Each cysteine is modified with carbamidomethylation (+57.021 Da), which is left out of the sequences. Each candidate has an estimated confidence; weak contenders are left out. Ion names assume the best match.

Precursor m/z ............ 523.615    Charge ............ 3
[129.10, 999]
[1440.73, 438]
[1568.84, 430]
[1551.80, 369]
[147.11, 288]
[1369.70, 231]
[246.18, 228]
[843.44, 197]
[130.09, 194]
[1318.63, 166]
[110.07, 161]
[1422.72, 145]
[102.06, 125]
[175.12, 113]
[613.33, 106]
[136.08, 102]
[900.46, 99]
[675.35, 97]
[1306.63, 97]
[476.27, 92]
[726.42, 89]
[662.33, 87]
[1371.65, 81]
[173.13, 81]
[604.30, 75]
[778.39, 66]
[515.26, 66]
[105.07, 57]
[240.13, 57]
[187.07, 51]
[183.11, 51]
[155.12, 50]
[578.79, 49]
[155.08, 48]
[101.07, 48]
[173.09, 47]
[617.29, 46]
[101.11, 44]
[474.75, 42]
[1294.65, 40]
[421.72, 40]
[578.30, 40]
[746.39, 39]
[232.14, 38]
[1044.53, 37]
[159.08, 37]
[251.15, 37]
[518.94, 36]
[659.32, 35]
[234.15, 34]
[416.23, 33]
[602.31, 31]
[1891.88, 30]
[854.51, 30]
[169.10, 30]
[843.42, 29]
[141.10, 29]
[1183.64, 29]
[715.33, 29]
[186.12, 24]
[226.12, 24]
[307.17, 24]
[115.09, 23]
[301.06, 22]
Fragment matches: y1 = 147.11, y2 = 246.18, y4 = 476.27, y5 = 613.33, y5(2+) = 307.17, y6 = 726.42, y7 = 854.51, y10 = 1183.64, y12 = 1369.70, y13 = 1440.73, b7 = 715.33, b8 = 843.42, b12(2+) = 662.33, b13 = 1422.72, y1-H2O = 129.10, y1-NH3 = 130.09, b2-NH3 = 183.11, b3-NH3 = 240.13, b12-NH3 = 1306.63, a1 = 101.11, precursor = 1568.84, imm. E = 102.06, imm. H = 110.07
Interpretation: KAGEEAEKLHTEVK - 0.99
Intensity explained: 61%
Measured neutral mass: 1567.823 Da
Order not shown by the fragments: G3-E4, E5-E7, T11-E12

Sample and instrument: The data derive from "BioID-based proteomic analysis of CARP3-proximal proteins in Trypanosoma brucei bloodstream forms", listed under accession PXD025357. The biological material was derived from Trypanosoma brucei. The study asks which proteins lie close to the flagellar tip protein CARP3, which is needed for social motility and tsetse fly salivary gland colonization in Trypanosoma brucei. Experimental condition: material: cells; time: bloodstream form. The protein sample was treated with trypsin for digestion. The measurements were made on Q Exactive. Fragment m/z values are singly charged equivalents where a charge could be assigned, and as recorded otherwise.